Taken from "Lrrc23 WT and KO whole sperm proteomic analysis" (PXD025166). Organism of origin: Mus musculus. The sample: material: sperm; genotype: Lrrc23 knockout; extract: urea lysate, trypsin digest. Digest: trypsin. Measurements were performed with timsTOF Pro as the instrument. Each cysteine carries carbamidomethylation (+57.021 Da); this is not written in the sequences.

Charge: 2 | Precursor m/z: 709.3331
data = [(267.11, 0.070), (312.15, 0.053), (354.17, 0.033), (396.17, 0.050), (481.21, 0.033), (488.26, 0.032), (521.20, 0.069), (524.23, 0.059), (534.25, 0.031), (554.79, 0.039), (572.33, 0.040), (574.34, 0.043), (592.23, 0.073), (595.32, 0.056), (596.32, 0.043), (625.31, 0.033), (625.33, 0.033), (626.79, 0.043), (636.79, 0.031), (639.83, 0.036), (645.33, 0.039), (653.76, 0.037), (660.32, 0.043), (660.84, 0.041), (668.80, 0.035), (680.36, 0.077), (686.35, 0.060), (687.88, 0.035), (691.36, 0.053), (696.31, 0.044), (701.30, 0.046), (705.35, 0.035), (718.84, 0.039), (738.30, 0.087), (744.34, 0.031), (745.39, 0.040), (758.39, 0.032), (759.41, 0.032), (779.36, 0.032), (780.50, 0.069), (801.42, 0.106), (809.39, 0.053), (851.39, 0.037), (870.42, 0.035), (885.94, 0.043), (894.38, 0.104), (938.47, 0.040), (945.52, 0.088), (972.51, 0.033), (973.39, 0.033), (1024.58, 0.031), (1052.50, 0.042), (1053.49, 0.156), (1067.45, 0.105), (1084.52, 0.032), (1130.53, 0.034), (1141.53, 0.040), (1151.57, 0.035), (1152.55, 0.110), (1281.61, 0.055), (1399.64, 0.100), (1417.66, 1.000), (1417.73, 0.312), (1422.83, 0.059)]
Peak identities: y6 at 680.36, y7 +E at 809.39, y9 +DQ at 1052.50, b2 +HE at 267.11, b6 at 738.30, b7 +L at 851.39, b9 +TD at 1067.45, b5-NH3 at 592.23
Leading candidate: HEVDQELTDGFK [0.90]
Elemental formula: C61H92N16O23; Monoisotopic mass: 1416.6521 Da; Matched intensity: 12%